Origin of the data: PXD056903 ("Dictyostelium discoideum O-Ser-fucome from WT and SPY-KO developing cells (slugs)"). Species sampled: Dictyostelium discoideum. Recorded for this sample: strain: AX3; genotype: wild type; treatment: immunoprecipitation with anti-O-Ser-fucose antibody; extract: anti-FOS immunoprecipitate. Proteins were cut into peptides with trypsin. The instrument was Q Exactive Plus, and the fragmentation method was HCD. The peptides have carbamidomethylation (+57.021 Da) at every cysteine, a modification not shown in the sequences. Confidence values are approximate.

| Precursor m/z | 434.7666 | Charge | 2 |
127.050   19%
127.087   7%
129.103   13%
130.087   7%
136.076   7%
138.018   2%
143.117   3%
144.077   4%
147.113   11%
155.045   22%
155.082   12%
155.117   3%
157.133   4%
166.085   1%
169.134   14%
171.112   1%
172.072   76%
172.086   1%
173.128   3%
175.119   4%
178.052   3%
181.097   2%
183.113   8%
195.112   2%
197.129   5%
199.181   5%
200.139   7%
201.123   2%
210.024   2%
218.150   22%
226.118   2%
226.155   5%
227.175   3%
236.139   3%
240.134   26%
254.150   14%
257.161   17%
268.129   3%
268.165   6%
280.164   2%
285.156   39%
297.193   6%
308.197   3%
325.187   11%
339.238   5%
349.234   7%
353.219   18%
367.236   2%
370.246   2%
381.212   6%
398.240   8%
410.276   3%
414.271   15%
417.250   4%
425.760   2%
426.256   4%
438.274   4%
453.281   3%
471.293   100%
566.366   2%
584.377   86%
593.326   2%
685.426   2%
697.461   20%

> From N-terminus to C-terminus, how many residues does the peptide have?
9 residues.

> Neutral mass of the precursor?
867.519 Da [(m/z − 1.00728) × 2].

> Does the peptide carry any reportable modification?
No, there is none to report.

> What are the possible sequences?
GNILGPVAK - very strong, 99%

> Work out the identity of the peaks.
127.087: int(GP-CO) | 129.103: y1-H2O | 130.087: y1-NH3 | 143.117: int(LG-CO) | 144.077: a2 | 147.113: y1 | 155.045: b2-NH3 | 155.082: int(GP) | 169.134: int(PV-CO) | 171.112: int(LG) | 172.072: b2 | 197.129: int(PV) | 199.181: int(IL-CO) | 200.139: y2-H2O | 201.123: y2-NH3 | 218.150: y2 | 227.175: int(IL) | 254.150: int(GPV) | 257.161: a3 | 268.129: b3-NH3 | 268.165: int(LGP) | 285.156: b3 | 325.187: int(GPVA) | 349.234: y7^2+ | 367.236: int(LGPV) | 370.246: a4 | 381.212: b4-NH3 | 398.240: b4 | 414.271: y4 | 425.760: parent-H2O^2+ | 426.256: parent-NH3^2+ | 471.293: y5 | 584.377: y6 | 697.461: y7